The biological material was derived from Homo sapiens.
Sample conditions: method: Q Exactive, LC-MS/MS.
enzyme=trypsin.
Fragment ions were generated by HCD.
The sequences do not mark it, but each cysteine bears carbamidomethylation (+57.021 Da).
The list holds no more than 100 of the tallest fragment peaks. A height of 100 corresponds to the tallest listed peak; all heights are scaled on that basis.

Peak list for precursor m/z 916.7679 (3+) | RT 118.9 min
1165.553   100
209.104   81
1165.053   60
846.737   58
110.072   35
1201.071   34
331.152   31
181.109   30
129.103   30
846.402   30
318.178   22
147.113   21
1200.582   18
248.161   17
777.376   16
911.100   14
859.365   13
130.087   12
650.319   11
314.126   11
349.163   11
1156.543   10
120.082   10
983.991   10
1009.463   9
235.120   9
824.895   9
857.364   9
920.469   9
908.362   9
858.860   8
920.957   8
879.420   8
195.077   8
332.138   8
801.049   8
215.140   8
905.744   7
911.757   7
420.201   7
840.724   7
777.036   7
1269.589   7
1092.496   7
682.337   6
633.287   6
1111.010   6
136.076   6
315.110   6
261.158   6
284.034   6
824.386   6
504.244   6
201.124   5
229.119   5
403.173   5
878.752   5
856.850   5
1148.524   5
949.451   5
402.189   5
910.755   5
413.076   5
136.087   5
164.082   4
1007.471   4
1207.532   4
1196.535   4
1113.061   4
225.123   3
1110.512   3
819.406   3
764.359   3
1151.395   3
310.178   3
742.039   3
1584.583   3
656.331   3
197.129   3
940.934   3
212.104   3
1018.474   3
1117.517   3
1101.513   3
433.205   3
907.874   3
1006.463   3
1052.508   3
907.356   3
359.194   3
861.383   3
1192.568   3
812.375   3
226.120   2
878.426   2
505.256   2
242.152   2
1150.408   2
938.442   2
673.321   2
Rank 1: NPHAPTIHFNYRYFEVEEADGNK 99%
Error: +3.3 ppm
Intensity explained: 52%
Bonds covered: 12 of 22
Protein match: Oxygen-dependent coproporphyrinogen-III oxidase, mitochondrial (CPOX, P36551)
Labelled peaks: immonium H at 110.072; immonium F at 120.082; y(1)-H2O+ at 129.103; y(1)-NH3+ at 130.087; immonium Y at 136.076; y(1)+ at 147.113; b(2)-NH3+ at 195.077; b(2)+ at 212.104; y(2)+ at 261.158; y(3)+ at 318.178; b(3)-H2O+ at 331.152; b(3)-NH3+ at 332.138; b(3)+ at 349.163; b(4)-H2O+ at 402.189; b(4)-NH3+ at 403.173; b(4)+ at 420.201; y(4)+ at 433.205; y(5)+ at 504.244; y(6)+ at 633.287; y(21)+++ at 846.402; y(21)+++ iso1 at 846.737; y(22)+++ at 878.752; precursor-H2O+++ at 910.755; precursor-NH3+++ at 911.100; y(15)++ at 940.934; y(16)++ at 1009.463; y(19)-NH3++ at 1156.543; y(19)++ at 1165.053; y(19)++ iso1 at 1165.553; y(20)++ at 1200.582; b(20)-NH3++ at 1207.532